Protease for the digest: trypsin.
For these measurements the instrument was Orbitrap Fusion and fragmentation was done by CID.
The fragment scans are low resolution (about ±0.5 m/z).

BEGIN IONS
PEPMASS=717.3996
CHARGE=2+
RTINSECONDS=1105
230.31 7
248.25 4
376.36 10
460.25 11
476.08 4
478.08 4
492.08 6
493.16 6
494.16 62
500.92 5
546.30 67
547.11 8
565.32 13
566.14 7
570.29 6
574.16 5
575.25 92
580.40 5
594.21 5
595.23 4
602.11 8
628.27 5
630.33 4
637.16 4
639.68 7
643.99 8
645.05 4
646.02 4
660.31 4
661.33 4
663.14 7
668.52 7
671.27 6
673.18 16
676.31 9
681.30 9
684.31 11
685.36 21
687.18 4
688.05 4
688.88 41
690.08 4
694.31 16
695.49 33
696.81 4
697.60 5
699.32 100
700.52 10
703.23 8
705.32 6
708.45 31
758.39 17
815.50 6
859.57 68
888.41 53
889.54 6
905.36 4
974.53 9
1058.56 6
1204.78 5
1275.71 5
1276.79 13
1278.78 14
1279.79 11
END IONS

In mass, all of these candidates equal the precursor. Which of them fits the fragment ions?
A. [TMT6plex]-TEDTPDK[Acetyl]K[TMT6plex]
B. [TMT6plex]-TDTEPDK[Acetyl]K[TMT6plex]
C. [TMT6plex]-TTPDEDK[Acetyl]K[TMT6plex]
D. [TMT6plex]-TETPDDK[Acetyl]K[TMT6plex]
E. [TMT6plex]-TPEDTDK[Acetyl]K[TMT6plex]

Candidate A. The matched b and y ions number 11 for A, 8 for B, 7 for C, 7 for D and 5 for E.

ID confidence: 0.98
Matched peaks:
b_3	575.25
y_5	859.57
y_2	546.30
b_6	888.41
precursor-H2O++	708.45
y_4	758.39
b_2	460.25
y_1	376.36
b_4	676.31
y_6	974.53
y_2 isotope	547.11
b_7	1058.56
b_6 isotope	889.54